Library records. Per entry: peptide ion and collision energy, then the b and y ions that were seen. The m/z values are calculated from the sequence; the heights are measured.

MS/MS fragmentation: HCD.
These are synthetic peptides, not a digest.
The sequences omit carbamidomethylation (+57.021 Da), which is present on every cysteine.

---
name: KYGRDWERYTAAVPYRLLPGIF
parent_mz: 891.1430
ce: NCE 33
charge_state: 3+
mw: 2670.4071
Mz: [166.086, 433.245, 546.273, 620.315, 749.365, 798.900, 868.996, 935.437, 1026.557, 1075.630]
rel: [400, 599, 599, 799, 400, 799, 400, 200, 799, 999]
assignment: ["y1", "y4", "b8++", "b5", "b12++", "b13++", "y15++", "b7", "y17++", "y9"]

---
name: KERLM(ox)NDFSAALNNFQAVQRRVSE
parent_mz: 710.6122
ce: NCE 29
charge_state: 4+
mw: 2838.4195
Mz: [148.060, 235.092, 258.145, 323.685, 334.161, 337.686, 358.200, 379.850, 387.714, 394.708, 414.246, 452.221, 464.903, 472.767, 490.262, 520.946, 525.755, 527.330, 536.797, 568.304, 569.271, 604.790, 610.331, 640.309, 646.363, 656.320, 667.352, 674.365, 689.342, 696.851, 724.374, 732.029, 753.872, 774.422, 780.916, 788.408, 816.434, 851.953, 869.119, 873.490, 884.428, 895.469, 903.435, 904.449, 948.457, 969.003, 983.976, 1026.516, 1033.510, 1050.504, 1097.539, 1137.536, 1208.573]
rel: [228, 280, 333, 18, 946, 18, 88, 70, 53, 35, 70, 386, 35, 53, 456, 18, 210, 88, 35, 35, 123, 140, 53, 315, 438, 35, 123, 35, 35, 999, 473, 35, 438, 175, 386, 140, 491, 438, 35, 193, 719, 666, 88, 105, 315, 158, 175, 35, 88, 140, 88, 53, 70]
assignment: ["y1", "y2", "b2", "y5++", "y3", "b5++", "y9+++", "b9+++", "y6++", "b6++", "b3", "b7++", "b12+++", "y8++", "y4", "y13+++", "b8++", "b4", "y9++", "y15+++", "b9++", "b10++", "y10++", "b11++", "y5", "b17+++", "y11++", "b5", "b18+++", "b12++", "y12++", "b19+++", "b13++", "y6", "y13++", "b6", "y14++", "y15++", "b22+++", "y7", "b15++", "y16++", "b7", "y23+++", "b16++", "y17++", "b17++", "y18++", "b18++", "b8", "b19++", "b9", "b10"]

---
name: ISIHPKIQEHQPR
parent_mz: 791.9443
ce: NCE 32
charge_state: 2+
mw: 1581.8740
Mz: [175.119, 201.123, 272.172, 400.230, 451.266, 518.288, 537.289, 566.815, 635.344, 666.332, 691.886, 735.402, 794.390, 907.474, 1035.569, 1046.599, 1132.622, 1269.681]
rel: [80, 30, 130, 30, 300, 40, 110, 260, 280, 30, 30, 100, 110, 90, 90, 30, 999, 50]
assignment: ["y1", "b2", "y2", "y3", "b4", "y8++", "y4", "y9++", "y10++", "y5", "y11++", "y12++", "y6", "y7", "y8", "b9", "y9", "y10"]

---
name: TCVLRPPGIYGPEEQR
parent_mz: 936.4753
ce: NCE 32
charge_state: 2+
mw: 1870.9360
Mz: [175.119, 262.086, 303.178, 361.154, 432.220, 474.238, 573.283, 621.809, 630.339, 658.315, 699.860, 715.337, 756.402, 805.936, 878.400, 881.466, 885.951, 991.484, 994.550, 1048.506, 1145.559, 1157.614, 1214.635, 1242.611, 1440.730, 1569.773, 1697.832]
rel: [220, 230, 440, 250, 150, 60, 20, 250, 529, 50, 50, 80, 40, 60, 90, 20, 40, 20, 110, 70, 100, 130, 140, 999, 130, 250, 60]
assignment: ["y1", "b2", "y2", "b3", "y3", "b4", "y10++", "y11++", "b5", "y5", "y12++", "y6", "y13++", "y14++", "y7", "b8", "y15++", "y8", "b9", "y9", "y10", "b10", "b11", "y11", "b13", "b14", "b15"]

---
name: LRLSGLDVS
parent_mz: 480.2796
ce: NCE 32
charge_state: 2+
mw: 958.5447
Mz: [106.050, 205.118, 270.192, 378.224, 470.309, 527.330, 640.414, 755.441, 854.509]
rel: [80, 40, 20, 20, 20, 70, 90, 999, 50]
assignment: ["y1", "y2", "b2", "b7++", "b4", "b5", "b6", "b7", "b8"]

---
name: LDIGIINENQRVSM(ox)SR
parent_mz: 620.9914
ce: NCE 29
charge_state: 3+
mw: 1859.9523
Mz: [229.118, 342.202, 399.224, 497.248, 512.308, 561.770, 618.791, 675.333, 731.875, 751.388, 760.386, 816.928, 874.441]
rel: [170, 20, 90, 40, 40, 40, 270, 709, 190, 10, 999, 320, 210]
assignment: ["b2", "b3", "b4", "y8++", "b5", "y9++", "y10++", "y11++", "y12++", "y6", "y13++", "y14++", "y15++"]